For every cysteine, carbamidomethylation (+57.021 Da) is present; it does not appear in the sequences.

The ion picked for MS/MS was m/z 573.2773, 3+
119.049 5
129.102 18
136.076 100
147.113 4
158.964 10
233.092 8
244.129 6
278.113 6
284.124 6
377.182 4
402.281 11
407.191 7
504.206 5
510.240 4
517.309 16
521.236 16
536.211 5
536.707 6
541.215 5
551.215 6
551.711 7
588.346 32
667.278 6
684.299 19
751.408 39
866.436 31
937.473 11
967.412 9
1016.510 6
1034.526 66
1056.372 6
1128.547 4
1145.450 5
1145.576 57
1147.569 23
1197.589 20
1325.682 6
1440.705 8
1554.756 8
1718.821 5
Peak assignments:
147.113	y1
402.281	y3
517.309	y4
588.346	y5
751.408	y6
866.436	y7
937.473	y8
1034.526	y9
1197.589	y10
1325.682	y11
1440.705	y12
1554.756	y13
278.113	b2
521.236	b4
684.299	b5
967.412	b8
129.102	y1-H2O
1016.510	y9-H2O
504.206	b4-NH3
667.278	b5-NH3
244.129	internal-DK
284.124	internal-PAD
407.191	internal-DKY
136.076	imm(Y)
Candidate peptides:
#1 YNDKYPADYADRVK 99%
Modified residues: none; Elemental formula: C77H112N20O25; From protein: Uncharacterized protein (NVIE_016740, A0A060HS03); Residues: 1054-1067; Protein's organism: Nitrososphaera viennensis; Observed mass: 1716.810 Da

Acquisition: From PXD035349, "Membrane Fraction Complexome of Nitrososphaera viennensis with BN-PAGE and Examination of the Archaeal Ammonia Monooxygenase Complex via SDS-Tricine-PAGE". organism=Nitrososphaera viennensis EN76. Membrane fractions were isolated by ultracentrifugation, solubilised with DDM and separated by 3-12% BN-PAGE or 15% SDS-Tricine-PAGE. Gel bands were reduced, alkylated and digested with trypsin, chymotrypsin or GluC, then desalted on C18 StageTips. Analysis by nanoLC-MS/MS on a Q Exactive HF-X with HCD. Protein cleavage by trypsin. The peak lists were processed by MaxQuant, which moves fragments of known charge to their 1+ m/z.